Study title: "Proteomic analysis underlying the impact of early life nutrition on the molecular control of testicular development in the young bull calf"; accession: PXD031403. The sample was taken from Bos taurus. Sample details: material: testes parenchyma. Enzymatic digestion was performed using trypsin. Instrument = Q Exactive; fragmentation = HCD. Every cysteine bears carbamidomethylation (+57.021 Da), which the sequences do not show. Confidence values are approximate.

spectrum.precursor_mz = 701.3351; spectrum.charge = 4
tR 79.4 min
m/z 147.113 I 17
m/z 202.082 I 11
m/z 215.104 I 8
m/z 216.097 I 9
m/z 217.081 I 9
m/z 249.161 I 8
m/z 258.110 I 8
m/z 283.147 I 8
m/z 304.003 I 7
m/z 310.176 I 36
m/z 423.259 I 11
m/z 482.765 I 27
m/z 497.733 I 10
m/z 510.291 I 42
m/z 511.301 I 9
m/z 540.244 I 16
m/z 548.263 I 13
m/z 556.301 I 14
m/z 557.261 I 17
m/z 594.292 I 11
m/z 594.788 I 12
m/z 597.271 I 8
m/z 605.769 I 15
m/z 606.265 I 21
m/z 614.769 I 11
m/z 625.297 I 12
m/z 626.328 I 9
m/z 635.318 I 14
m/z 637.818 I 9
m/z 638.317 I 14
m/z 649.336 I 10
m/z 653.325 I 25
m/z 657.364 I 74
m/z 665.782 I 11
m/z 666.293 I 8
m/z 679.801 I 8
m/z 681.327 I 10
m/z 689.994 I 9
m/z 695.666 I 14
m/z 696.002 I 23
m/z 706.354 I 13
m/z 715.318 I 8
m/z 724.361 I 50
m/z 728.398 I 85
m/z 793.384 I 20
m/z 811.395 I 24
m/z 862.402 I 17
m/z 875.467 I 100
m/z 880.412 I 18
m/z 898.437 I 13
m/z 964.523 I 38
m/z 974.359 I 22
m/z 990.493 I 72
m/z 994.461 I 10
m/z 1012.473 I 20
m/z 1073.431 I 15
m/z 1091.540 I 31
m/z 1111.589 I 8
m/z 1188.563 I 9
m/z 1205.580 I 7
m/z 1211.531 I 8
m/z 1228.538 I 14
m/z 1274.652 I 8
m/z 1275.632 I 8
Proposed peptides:
- NSDRPCDEVQEVVYFPAAVHDNLK (confidence 0.90)
PTMs: only the fixed ones | Molecular formula: C121H184N34O41S | Monoisotopic mass: 2801.3079 Da | Mass error: +1.2 ppm | Intensity explained: 14% | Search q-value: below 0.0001 | Protein: Secernin-3 (SCRN3, Q17QS0) | Order not shown by the fragments: N1-S2, D3-E8, Q10-V13, P16-V19, H20-L23
Explained peaks:
964.523,y9+
482.765,y9++
974.359,b8+
147.113,y1+
1073.431,b9+
556.301,y10++
202.082,b2+
626.328,y5+
1274.652,y11+
1111.589,y10+
Probable second peptide in the scan: VDSHTLASSNTDFAFSLYK (3+, m/z 701.67): b2+ 215.104, y2+ 310.176, y3+ 423.259, y4+ 510.291, b5+ 540.244, b6+ 653.325, y5+ 657.364, b7+ 724.361, y6+ 728.398, b8+ 811.395, y7+ 875.467, y8+ 990.493, b10+ 1012.473, y9+ 1091.540, y10+ 1205.580, b12+ 1228.538